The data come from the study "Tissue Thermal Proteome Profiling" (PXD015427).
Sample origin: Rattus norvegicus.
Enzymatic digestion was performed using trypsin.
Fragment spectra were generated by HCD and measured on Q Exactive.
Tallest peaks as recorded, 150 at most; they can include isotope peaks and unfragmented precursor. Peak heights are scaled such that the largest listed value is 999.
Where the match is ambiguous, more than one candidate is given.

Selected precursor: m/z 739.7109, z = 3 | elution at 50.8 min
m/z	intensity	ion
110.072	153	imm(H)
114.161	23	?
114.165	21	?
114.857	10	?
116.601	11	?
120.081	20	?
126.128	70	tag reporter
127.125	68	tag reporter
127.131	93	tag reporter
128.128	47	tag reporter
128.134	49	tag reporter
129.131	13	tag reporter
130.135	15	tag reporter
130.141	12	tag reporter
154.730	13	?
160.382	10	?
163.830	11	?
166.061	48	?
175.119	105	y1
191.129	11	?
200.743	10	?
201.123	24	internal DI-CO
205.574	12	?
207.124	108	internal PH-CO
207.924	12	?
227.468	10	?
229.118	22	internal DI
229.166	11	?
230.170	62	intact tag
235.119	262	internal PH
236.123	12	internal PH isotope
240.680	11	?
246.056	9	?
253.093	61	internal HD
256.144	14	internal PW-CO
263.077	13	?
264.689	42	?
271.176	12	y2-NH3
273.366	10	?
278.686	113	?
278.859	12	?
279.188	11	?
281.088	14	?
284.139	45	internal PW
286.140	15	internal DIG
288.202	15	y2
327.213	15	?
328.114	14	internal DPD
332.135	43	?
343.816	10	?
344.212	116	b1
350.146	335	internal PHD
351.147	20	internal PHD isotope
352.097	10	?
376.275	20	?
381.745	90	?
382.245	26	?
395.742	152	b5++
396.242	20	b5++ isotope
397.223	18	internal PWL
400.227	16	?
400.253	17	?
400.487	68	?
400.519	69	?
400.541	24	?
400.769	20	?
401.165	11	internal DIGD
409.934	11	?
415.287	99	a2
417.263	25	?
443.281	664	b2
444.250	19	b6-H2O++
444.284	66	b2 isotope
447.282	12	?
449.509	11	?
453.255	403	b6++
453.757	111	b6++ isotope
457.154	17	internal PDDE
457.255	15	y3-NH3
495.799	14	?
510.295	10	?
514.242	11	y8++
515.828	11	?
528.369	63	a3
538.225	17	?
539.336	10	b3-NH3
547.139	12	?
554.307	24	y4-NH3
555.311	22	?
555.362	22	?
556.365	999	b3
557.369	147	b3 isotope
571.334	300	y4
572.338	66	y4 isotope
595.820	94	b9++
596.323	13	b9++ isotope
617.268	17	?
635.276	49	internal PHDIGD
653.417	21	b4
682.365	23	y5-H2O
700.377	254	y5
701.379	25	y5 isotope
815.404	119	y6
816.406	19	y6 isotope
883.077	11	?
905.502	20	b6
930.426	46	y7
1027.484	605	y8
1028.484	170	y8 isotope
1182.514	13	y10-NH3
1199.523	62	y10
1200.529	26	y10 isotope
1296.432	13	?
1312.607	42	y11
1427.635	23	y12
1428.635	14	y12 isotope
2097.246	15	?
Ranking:
- (tmt)-NVIPHDIGDPDDEPWLR (prob. 99%)
Modifications: a TMT 6/10/11-plex tag on the N-terminus | Molecular formula: C96[13C]4H150N25[15N]O31 | Calculated monoisotopic mass: 2216.1065 Da | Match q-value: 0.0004 | From protein: Non-lysosomal glucosylceramidase (Gba2, Q5M868) | Residues: 580-596 | Residues the ladder does not order: G8-D9, P14-W15